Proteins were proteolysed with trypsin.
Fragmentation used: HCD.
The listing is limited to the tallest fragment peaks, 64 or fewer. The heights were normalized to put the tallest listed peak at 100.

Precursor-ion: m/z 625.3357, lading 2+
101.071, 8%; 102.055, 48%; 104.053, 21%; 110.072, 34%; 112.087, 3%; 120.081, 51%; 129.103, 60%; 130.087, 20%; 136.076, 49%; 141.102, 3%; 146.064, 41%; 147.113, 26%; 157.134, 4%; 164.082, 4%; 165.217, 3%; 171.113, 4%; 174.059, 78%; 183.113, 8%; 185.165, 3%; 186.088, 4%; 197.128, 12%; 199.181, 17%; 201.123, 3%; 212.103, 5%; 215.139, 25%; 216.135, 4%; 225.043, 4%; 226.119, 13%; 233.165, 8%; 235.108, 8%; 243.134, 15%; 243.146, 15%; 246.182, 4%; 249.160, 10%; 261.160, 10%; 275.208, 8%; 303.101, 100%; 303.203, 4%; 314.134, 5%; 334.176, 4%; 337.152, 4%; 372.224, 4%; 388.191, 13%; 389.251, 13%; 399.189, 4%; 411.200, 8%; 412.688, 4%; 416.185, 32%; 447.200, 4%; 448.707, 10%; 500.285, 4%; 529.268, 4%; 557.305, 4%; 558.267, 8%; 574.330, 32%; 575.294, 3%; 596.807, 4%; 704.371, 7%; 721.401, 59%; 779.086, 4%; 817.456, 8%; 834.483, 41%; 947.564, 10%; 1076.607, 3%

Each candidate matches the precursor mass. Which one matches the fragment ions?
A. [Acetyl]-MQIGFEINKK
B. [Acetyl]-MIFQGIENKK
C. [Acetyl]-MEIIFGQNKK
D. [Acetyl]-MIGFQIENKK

Final answer: C, [Acetyl]-MEIIFGQNKK.

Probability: 0.99
Interpreted peaks: 101.071 immonium Q | 102.055 immonium E | 104.053 immonium M | 120.081 immonium F | 129.103 y1-H2O | 130.087 y1-NH3 | 146.064 a1 | 147.113 y1 | 174.059 b1 | 186.088 internal GQ | 215.139 internal EI-CO | 233.165 internal IF-CO | 243.134 internal EI | 243.146 internal NK | 261.160 internal IF | 275.208 y2 | 303.101 b2 | 372.224 y3-NH3 | 388.191 a3 | 389.251 y3 | 416.185 b3 | 447.200 internal FGQN | 500.285 y4-NH3 | 529.268 b4 | 557.305 y5-NH3 | 574.330 y5 | 704.371 y6-NH3 | 721.401 y6 | 817.456 y7-NH3 | 834.483 y7 | 947.564 y8 | 1076.607 y9